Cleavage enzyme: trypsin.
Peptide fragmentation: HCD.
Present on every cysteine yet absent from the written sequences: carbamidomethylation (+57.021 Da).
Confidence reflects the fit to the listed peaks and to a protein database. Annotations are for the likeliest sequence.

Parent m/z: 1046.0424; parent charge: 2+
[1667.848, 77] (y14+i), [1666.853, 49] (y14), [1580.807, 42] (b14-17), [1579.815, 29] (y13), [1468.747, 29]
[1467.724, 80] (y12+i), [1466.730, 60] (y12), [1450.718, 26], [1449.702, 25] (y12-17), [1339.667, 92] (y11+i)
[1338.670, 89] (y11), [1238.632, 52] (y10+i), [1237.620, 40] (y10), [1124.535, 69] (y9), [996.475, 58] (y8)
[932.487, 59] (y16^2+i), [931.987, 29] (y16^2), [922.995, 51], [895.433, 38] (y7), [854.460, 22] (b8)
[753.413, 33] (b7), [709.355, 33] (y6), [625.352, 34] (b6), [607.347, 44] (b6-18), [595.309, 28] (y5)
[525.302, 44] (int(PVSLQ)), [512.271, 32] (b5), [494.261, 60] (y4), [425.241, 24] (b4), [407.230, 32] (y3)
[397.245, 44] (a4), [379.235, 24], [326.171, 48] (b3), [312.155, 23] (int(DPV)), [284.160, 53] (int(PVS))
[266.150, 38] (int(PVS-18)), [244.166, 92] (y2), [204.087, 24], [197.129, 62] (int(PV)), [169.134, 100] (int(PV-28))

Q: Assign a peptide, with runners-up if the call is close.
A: LDPVSLQTLQTWNTSYPK - 99%